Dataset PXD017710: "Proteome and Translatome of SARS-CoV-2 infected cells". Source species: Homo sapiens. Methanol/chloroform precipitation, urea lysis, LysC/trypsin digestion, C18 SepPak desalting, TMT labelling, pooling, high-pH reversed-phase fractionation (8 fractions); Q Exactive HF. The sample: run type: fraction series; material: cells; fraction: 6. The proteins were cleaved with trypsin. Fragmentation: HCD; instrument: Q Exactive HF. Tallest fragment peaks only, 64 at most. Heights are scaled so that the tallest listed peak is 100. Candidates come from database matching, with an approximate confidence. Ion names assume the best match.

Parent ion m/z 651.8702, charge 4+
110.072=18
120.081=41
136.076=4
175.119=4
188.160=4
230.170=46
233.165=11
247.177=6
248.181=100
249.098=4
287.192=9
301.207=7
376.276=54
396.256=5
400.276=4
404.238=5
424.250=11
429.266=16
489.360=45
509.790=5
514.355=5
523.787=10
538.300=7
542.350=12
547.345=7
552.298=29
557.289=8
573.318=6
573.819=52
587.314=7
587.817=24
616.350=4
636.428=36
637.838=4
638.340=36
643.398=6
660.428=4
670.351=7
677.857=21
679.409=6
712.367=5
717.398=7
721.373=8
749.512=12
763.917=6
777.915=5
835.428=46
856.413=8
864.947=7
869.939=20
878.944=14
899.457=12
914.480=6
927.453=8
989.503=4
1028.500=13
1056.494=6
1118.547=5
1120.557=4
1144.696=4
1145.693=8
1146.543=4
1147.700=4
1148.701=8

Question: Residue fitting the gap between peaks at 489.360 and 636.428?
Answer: The gap comes to 147.068. The residue that fits is phenylalanine (F), residue mass 147.068.

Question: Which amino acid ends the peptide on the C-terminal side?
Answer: K (lysine).

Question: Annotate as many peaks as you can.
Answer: 376.276 y1 +K[TMT6plex] | 489.360 y2 +L | 636.428 y3 +F | 749.512 y4 +L | 301.207 b1 +[TMT6plex]-A | 429.266 b2 +Q | 542.350 b3 +I | 679.409 b4 +H | 404.238 b5++ +Q | 677.857 b9++ | 721.373 b10++ +S | 777.915 b11++ +L | 835.428 b12++ +D | 557.289 b12+++ | 878.944 b13++ +S | 712.367 b10-H2O++ | 869.939 b13-H2O++ | 514.355 a3 | 110.072 imm H | 120.081 imm F | 230.170 tag ion

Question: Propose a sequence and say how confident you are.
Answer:
1) [TMT6plex]-AQIHQFREDSLDSVLFLK[TMT6plex] (99%)

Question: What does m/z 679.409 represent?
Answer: It is b4 at m/z 679.409: the first 4 residues (AQIH), charge 1+.

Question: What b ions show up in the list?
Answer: b1, b2, b3, b4, b5, b9, b10, b11, b12 and b13.

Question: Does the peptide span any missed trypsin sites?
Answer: n = 1; after R7.